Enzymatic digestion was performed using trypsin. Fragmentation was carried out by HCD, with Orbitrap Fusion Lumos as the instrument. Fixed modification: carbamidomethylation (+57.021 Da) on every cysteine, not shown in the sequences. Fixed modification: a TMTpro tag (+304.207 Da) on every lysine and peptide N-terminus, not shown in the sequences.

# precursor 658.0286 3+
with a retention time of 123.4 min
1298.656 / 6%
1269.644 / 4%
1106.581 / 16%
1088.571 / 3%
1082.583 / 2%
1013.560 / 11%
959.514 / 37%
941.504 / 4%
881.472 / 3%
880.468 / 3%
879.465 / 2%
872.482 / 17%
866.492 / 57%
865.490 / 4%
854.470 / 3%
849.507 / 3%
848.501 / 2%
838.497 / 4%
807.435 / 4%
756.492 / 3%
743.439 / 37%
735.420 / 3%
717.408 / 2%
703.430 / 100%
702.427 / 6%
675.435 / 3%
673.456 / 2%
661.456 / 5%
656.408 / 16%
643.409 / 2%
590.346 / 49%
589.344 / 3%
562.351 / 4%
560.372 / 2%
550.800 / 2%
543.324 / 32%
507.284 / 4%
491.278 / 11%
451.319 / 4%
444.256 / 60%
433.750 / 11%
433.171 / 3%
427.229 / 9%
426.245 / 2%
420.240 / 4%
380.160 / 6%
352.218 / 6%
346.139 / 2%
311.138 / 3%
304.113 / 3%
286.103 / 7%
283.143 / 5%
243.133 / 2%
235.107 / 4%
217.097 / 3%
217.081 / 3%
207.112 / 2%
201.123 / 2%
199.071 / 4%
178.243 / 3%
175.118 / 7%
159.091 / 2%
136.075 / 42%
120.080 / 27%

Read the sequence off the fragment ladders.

Converting the precursor at m/z 658.0286 (3+) to neutral mass gives 1971.064 Da.

The y series goes from the C-terminus, and its starting value is water plus a proton (19.018):
y1 175.118: +156.100 = R
y(n) 444.256: +269.138 = a stretch of undetermined residues
y(n) 543.324: +99.068 = V
y(n) 656.408: +113.084 = L/I
y(n) 743.439: +87.031 = S
y(n) 872.482: +129.043 = E
y(n) 959.514: +87.032 = S
y(n) 1106.581: +147.067 = F
y(n) 1269.644: +163.063 = Y
Gap from the last y ion to MH+: 702.43 = a stretch of undetermined residues

The b-ion series, read from the N-terminus, with a start of 1.007 (one proton):
b1 420.240: +419.233 = D with the terminal +304.21
b2 491.278: +71.038 = A
b3 590.346: +99.068 = V
b4 703.430: +113.084 = L/I
b5 866.492: +163.062 = Y
b6 1013.560: +147.068 = F

Combined: DAVLYFSESLV[gap 269.138]R. These steps give only the mass of each gap. Any L could be I.

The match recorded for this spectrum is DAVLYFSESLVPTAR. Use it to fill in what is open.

Gap 269.138 -> PTA (269.138)
Whole peptide: calculated 1971.064 Da, measured 1971.064.

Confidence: 99%
Annotation:
mz,ion
703.430,b4+
444.256,y4+
866.492,b5+
590.346,b3+
136.075,imm(Y)
959.514,y9+
743.439,y7+
543.324,y5+
120.080,imm(F)
872.482,y8+
1106.581,y10+
656.408,y6+
491.278,b2+
1013.560,b6+
427.229,y4-NH3+
286.103,int. SES-H2O
175.118,y1+
1298.656,b9-H2O+
283.143,int. YF-CO
838.497,a5+
562.351,a3+
1269.644,y11+
420.240,b1+
941.504,y9-H2O+
235.107,int. FS
199.071,int. SE-H2O
217.081,int. SE
675.435,a4+
1088.571,y10-H2O+
311.138,int. YF
304.113,int. SES
217.097,int. FS-H2O
854.470,y8-H2O+
207.112,int. FS-CO
1082.583,b7-H2O+
201.123,int. SL
426.245,y4-H2O+